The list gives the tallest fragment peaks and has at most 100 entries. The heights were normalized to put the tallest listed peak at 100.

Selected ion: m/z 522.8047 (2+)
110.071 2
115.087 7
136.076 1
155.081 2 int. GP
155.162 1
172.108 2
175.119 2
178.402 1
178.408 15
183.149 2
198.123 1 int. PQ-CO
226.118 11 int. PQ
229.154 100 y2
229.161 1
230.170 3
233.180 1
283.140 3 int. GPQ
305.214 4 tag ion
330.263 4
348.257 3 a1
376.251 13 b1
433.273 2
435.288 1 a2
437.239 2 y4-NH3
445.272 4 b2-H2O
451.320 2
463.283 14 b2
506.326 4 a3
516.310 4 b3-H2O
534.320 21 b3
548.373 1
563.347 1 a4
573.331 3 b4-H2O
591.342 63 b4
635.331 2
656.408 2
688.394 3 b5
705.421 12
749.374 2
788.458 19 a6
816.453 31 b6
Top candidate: [TMTpro]-ASAGPQPL - confident, 99%
Modifications: a TMTpro tag on the N-terminus | Formula: C40[13C]7H78N10[15N]2O14 | Theoretical neutral mass: 1043.5936 Da | Mass error: +1.2 ppm | Matched intensity: 82% | Bond coverage: 6 of 7 | Observed mass: 1043.595 Da | Stretches of unproven order: P7-L8

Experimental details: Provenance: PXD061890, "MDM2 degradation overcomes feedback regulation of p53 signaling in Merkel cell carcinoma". Species sampled: Homo sapiens. The proteins were cleaved with trypsin. Instrument: Orbitrap Fusion Lumos (fragmentation by HCD).